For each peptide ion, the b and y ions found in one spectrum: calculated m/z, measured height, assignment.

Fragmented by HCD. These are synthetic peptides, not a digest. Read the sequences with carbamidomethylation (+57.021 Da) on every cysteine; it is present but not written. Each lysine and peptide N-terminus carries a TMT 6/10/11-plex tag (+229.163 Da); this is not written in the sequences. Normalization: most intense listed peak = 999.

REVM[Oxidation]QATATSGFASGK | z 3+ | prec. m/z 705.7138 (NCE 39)
- (193.639 10) [b1^2]
- (258.161 40) [b2^2]
- (260.668 30) [y3^2]
- (307.695 20) [b3^2]
- (376.276 170) [y1]
- (381.212 50) [b4^2]
- (386.271 30) [b1]
- (433.297 529) [y2]
- (445.242 120) [b5^2]
- (480.760 180) [b6^2]
- (492.272 10) [y8^2]
- (515.314 40) [b2]
- (520.329 999) [y3]
- (531.284 290) [b7^2]
- (566.803 170) [b8^2]
- (591.366 739) [y4]
- (614.382 30) [b3]
- (617.327 120) [b9^2]
- (660.843 50) [b10^2]
- (689.353 110) [b11^2]
- (738.435 140) [y5]
- (761.418 10) [b4]
- (762.888 30) [b12^2]
- (795.456 240) [y6]
- (798.406 20) [b13^2]
- (882.488 200) [y7]
- (960.513 10) [b6]
- (983.536 100) [y8]
- (1054.573 60) [y9]
- (1061.561 10) [b7]
- (1132.598 20) [b8]
- (1155.621 30) [y10]
- (1377.699 10) [b11]

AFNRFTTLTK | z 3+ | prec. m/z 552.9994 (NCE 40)
- (301.207 390) [b1]
- (359.714 240) [b4^2]
- (376.276 999) [y1]
- (448.276 410) [b2]
- (470.289 40) [y6^2]
- (477.323 989) [y2]
- (483.772 40) [b6^2]
- (534.295 130) [b7^2]
- (548.340 90) [y7^2]
- (562.319 220) [b3]
- (590.407 410) [y3]
- (590.837 50) [b8^2]
- (605.361 70) [y8^2]
- (641.361 80) [b9^2]
- (678.896 120) [y9^2]
- (691.455 400) [y4]
- (718.420 50) [b4]
- (792.503 260) [y5]
- (939.571 210) [y6]
- (966.536 20) [b6]
- (1067.583 20) [b7]
- (1180.668 40) [b8]
- (1281.715 50) [b9]

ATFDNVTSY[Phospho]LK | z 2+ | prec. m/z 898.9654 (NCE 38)
- (301.207 589) [b1]
- (376.276 839) [y1]
- (402.255 450) [b2]
- (489.360 310) [y2]
- (549.323 180) [b3]
- (664.350 999) [b4]
- (732.389 130) [y3]
- (778.393 539) [b5]
- (819.422 240) [y4]
- (877.462 350) [b6]
- (920.469 350) [y5]
- (978.509 140) [b7]
- (1019.538 90) [y6]
- (1065.541 80) [b8]
- (1133.581 180) [y7]
- (1248.607 50) [y8]
- (1308.571 40) [b9]
- (1395.676 40) [y9]
- (1421.655 40) [b10]
- (1496.724 50) [y10]

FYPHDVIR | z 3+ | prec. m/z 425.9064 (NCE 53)
- (175.119 450) [y1]
- (288.203 60) [y2]
- (320.182 10) [y5^2]
- (377.239 999) [b1]
- (387.271 150) [y3]
- (502.298 70) [y4]
- (540.302 210) [b2]
- (639.357 10) [y5]

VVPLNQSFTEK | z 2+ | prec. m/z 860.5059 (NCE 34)
- (329.239 859) [b1]
- (376.276 210) [y1]
- (428.307 999) [b2]
- (505.318 80) [y2]
- (525.360 20) [b3]
- (606.366 120) [y3]
- (638.444 50) [b4]
- (646.856 60) [y9^2]
- (696.390 40) [y10^2]
- (752.487 40) [b5]
- (753.434 80) [y4]
- (840.466 120) [y5]
- (880.545 40) [b6]
- (967.577 20) [b7]
- (968.525 50) [y6]
- (1082.568 70) [y7]
- (1114.646 10) [b8]
- (1195.652 20) [y8]
- (1215.693 10) [b9]
- (1292.705 380) [y9]
- (1344.736 20) [b10]
- (1391.773 60) [y10]

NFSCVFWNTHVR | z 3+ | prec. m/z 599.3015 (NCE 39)
- (175.119 270) [y1]
- (206.127 30) [y3^2]
- (256.651 20) [y4^2]
- (274.187 140) [y2]
- (313.672 20) [y5^2]
- (344.213 330) [b1]
- (406.712 30) [y6^2]
- (411.246 180) [y3]
- (480.246 20) [y7^2]
- (491.282 380) [b2]
- (512.294 270) [y4]
- (578.314 480) [b3]
- (626.337 699) [y5]
- (738.344 999) [b4]
- (812.416 749) [y6]
- (837.413 470) [b5]
- (959.485 420) [y7]
- (984.481 200) [b6]
- (1058.553 60) [y8]
- (1218.584 10) [y9]